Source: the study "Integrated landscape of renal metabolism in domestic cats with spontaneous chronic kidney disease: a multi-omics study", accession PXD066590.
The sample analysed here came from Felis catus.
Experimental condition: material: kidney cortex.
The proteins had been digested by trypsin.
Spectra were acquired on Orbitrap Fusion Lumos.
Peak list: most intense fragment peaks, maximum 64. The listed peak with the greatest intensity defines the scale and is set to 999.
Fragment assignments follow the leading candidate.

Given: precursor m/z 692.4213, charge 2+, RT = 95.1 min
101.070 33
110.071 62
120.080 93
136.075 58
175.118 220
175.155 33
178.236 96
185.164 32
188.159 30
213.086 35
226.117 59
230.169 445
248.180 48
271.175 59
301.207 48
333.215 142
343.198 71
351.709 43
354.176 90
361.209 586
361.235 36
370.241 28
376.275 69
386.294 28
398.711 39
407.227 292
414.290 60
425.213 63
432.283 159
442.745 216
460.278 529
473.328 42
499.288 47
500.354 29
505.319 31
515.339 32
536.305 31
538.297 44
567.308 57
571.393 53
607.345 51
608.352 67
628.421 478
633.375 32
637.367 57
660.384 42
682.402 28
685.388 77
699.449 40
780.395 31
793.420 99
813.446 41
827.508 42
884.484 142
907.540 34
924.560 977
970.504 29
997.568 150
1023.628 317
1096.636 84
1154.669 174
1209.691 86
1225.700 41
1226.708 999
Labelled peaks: 101.070 is imm. Q | 175.118 is y1+ | 226.117 is internal PQ | 230.169 is intact tag | 271.175 is y2-NH3+ | 333.215 is a1+ | 354.176 is internal PQQ | 361.209 is b1+ | 370.241 is y3-NH3+ | 425.213 is internal PQQA | 432.283 is a2+ | 460.278 is b2+ | 500.354 is y4+ | 538.297 is internal PQQAL | 571.393 is y5+ | 637.367 is internal PQQALV | 685.388 is b4+ | 699.449 is y6+ | 813.446 is b5+ | 827.508 is y7+ | 884.484 is b6+ | 907.540 is y8-NH3+ | 924.560 is y8+ | 997.568 is b7+ | 1023.628 is y9+ | 1096.636 is b8+
Possible peptides:
1. (+229.16)-MVPQQALVIR [99%]
Theoretical neutral mass: 1382.8271 Da
Intensity explained: 54%
Bonds covered: 9 of 9
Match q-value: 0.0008
Neutral mass: 1382.828 Da
Specificity: one end was not made by the enzyme